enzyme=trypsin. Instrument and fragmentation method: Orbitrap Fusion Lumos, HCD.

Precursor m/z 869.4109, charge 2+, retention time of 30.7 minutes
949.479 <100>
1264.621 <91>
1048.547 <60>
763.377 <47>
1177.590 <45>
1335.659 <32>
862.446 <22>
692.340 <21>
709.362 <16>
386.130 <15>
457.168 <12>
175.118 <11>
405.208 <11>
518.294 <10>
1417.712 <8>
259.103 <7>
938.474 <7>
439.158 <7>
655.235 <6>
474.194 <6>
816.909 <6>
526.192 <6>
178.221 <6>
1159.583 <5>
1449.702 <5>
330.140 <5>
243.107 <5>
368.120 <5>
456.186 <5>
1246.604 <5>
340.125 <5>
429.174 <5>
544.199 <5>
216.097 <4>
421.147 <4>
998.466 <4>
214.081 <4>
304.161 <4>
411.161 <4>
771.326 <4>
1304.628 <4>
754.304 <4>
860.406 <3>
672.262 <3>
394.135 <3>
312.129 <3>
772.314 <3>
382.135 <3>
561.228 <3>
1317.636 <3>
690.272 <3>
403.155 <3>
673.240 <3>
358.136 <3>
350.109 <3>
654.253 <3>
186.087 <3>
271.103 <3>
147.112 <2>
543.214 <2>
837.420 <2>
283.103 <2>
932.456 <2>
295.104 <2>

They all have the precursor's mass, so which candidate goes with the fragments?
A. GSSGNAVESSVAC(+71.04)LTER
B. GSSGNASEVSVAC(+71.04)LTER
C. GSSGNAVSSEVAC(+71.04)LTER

Candidate B, GSSGNASEVSVAC(+71.04)LTER.

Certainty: 90%
Assigned peaks:
| m/z | ion |
|---|---|
| 175.12 | y1 |
| 186.09 | internal NA |
| 214.08 | b3-H2O |
| 243.11 | internal GNA |
| 259.10 | internal SGN |
| 271.10 | b4-H2O |
| 304.16 | y2 |
| 330.14 | internal SGNA |
| 386.13 | b5-NH3 |
| 403.16 | b5 |
| 405.21 | y3 |
| 456.19 | b6-H2O |
| 457.17 | b6-NH3 |
| 474.19 | b6 |
| 518.29 | y4 |
| 543.21 | b7-H2O |
| 544.20 | b7-NH3 |
| 561.23 | b7 |
| 672.26 | b8-H2O |
| 673.24 | b8-NH3 |
| 690.27 | b8 |
| 692.34 | y5 |
| 763.38 | y6 |
| 771.33 | b9-H2O |
| 772.31 | b9-NH3 |
| 860.41 | prec-H2O²⁺ |
| 862.45 | y7 |
| 932.46 | y8-NH3 |
| 949.48 | y8 |
| 1048.55 | y9 |
| 1159.58 | y10-H2O |
| 1177.59 | y10 |
| 1246.60 | y11-H2O |
| 1264.62 | y11 |
| 1335.66 | y12 |
| 1449.70 | y13 |